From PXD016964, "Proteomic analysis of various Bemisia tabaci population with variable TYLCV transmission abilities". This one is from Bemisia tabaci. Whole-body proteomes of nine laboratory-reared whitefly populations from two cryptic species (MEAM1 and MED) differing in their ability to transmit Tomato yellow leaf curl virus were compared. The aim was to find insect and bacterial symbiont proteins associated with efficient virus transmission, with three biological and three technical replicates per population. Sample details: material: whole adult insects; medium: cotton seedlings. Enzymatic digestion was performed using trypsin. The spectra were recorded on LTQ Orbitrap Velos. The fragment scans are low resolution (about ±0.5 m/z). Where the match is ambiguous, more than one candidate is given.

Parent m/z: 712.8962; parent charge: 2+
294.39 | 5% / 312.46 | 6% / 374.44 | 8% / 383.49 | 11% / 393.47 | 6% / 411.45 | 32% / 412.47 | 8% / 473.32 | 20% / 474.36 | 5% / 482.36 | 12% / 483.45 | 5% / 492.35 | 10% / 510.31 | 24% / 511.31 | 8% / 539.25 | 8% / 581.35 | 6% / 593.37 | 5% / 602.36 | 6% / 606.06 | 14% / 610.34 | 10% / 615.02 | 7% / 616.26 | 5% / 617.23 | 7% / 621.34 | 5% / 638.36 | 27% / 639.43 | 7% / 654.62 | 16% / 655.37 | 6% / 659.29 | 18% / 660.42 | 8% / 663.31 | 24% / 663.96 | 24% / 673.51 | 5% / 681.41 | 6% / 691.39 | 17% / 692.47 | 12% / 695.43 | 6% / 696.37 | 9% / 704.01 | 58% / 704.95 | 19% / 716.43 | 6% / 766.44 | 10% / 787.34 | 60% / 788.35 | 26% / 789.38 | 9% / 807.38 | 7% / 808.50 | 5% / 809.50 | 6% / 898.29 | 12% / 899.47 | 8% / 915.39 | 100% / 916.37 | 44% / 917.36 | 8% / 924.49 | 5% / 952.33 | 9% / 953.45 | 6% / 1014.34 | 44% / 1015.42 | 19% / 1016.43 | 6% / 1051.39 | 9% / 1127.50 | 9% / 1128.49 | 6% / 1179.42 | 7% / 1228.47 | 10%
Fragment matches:
473.32 → y4
474.36 → y4 isotope
482.36 → a5
492.35 → b5-H2O
510.31 → b5
511.31 → b5 isotope
602.36 → y5
610.34 → a6
615.02 → y12^2+
621.34 → b6-NH3
638.36 → b6
639.43 → b6 isotope
659.29 → y6
660.42 → y6 isotope
663.31 → y13^2+
681.41 → a7
691.39 → b7-H2O
704.01 → parent-H2O^2+
716.43 → y7
766.44 → b8
787.34 → y8
788.35 → y8 isotope
898.29 → y9-NH3
899.47 → y9-NH3 isotope
915.39 → y9
916.37 → y9 isotope
924.49 → a10
952.33 → b10
953.45 → b10 isotope
1014.34 → y10
1015.42 → y10 isotope
1051.39 → b11
1127.50 → y11
1128.49 → y11 isotope
1228.47 → y12
ID: VPTLVQAGGEVQAR (confident)
Elemental formula: C61H105N19O20; Calculated monoisotopic mass: 1423.7783 Da; Observed mass: 1423.778 Da